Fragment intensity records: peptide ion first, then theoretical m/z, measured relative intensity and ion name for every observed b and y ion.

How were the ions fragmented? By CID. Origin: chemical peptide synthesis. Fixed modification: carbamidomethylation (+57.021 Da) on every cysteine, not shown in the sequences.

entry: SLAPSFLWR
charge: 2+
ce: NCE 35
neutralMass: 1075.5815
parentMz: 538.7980
Product m/z	Rel. Int.	label
902.477	4	b8
876.473	44	y7
805.436	100	y6
716.398	3	b7
708.383	2	y5
621.351	2	y4
603.314	2	b6
474.282	2	y3
438.740	70	y7++
403.221	59	y6++
361.198	5	y2
272.160	30	b3
201.123	25	b2
//

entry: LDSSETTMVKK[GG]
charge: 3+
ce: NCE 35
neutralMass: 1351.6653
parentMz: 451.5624
Product m/z	Rel. Int.	label
865.361	2	b8
821.455	3	y6
734.320	5	b7
720.407	7	y5
633.273	2	b6
620.298	68	y10++
619.360	55	y4
562.784	100	y9++
546.766	8	b10++
532.225	4	b5
519.268	9	y8++
488.319	35	y3
475.752	6	y7++
411.231	7	y6++
403.182	2	b4
389.251	15	y2
360.707	10	y5++
316.150	4	b3
310.183	12	y4++
261.156	6	y1
244.663	3	y3++
229.118	33	b2
//

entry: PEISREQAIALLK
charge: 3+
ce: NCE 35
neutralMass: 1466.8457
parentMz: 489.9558
Product m/z	Rel. Int.	label
1208.663	2	b11
1095.579	4	b10
1024.542	1	b9
911.458	2	b8
756.498	2	y7
685.904	91	y12++
628.439	4	y6
621.382	100	y11++
604.835	11	b11++
583.320	1	b5
564.840	24	y10++
557.402	3	y5
548.293	20	b10++
521.324	3	y9++
512.775	7	b9++
456.233	9	b8++
444.318	4	y4
427.219	1	b4
420.714	4	b7++
378.753	2	y7++
373.281	2	y3
356.685	1	b6++
340.187	4	b3
260.197	4	y2
227.103	20	b2
147.113	3	y1
//

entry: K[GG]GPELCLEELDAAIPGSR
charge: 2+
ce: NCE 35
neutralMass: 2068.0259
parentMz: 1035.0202
Product m/z	Rel. Int.	label
1894.922	1	b17
1826.895	2	y17
1769.874	6	y16
1750.868	1	b15
1672.821	1	y15
1653.815	100	b14
1543.778	12	y14
1540.731	21	b13
1469.694	9	b12
1430.694	22	y13
1398.657	18	b11
1283.630	12	b10
1270.664	11	y12
1170.546	8	b9
1157.580	13	y11
1041.503	2	b8
1028.537	1	y10
913.951	3	y17++
912.461	9	b7
904.448	1	b16++
899.495	12	y9
885.441	6	y16++
799.377	6	b6
786.410	17	y8
671.383	31	y7
639.346	10	b5
600.346	10	y6
529.309	20	y5
526.262	3	b4
416.225	89	y4
//

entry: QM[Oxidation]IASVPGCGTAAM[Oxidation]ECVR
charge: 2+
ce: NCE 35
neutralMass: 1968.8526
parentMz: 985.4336
Product m/z	Rel. Int.	label
1694.766	1	y16
1581.682	2	y15
1510.645	4	y14
1423.613	4	y13
1324.544	100	y12
1260.571	4	b13
1227.491	1	y11
1010.439	3	y9
953.418	9	y8
921.404	3	y17++
852.370	2	y7
781.333	2	y6
712.310	1	y13++
710.296	1	y5
662.776	5	y12++
646.323	6	b6
460.222	1	b4
//

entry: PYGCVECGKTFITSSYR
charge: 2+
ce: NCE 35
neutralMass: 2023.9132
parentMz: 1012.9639
Product m/z	Rel. Int.	label
1850.809	8	b16
1764.804	13	y15
1707.783	4	y14
1687.745	3	b15
1600.713	4	b14
1547.752	27	y13
1513.681	11	b13
1448.684	92	y12
1412.634	39	b12
1319.641	96	y11
1299.550	22	b11
1159.611	63	y10
1152.481	14	b10
1102.589	25	y9
1051.434	35	b9
974.494	100	y8
964.438	49	y16++
925.908	3	b16++
923.339	11	b8
882.906	96	y15++
873.446	54	y7
866.317	14	b7
854.395	19	y14++
774.380	8	y13++
757.344	3	b13++
726.378	39	y6
724.846	4	y12++
706.820	8	b12++
706.286	22	b6
660.324	6	y11++
650.278	1	b11++
613.294	53	y5
577.244	11	b5
551.798	3	y9++
526.220	1	b9++
512.246	14	y4
478.175	11	b4
425.214	6	y3
338.182	1	y2
318.145	5	b3
//

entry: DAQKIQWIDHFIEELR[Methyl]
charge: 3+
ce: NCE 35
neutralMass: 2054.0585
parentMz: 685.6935
Product m/z	Rel. Int.	label
1371.706	2	y10
1185.626	3	y9
1098.558	15	b9
1072.542	15	y8
983.531	6	b8
970.523	2	y15++
957.515	14	y7
935.005	8	y14++
933.973	5	b15++
877.431	12	b14++
870.975	69	y13++
870.447	9	b7
820.456	47	y6
812.910	11	b13++
806.928	100	y12++
750.386	27	y11++
748.388	2	b12++
691.846	5	b11++
673.388	57	y5
618.312	55	b10++
593.317	9	y9++
560.304	24	y4
556.309	15	b5
549.783	13	b9++
536.775	20	y8++
492.269	1	b8++
479.261	34	y7++
443.225	6	b4
435.727	1	b7++
431.261	8	y3
410.732	2	y6++
342.687	2	b6++
315.130	5	b3
302.219	15	y2
216.134	1	y3++
//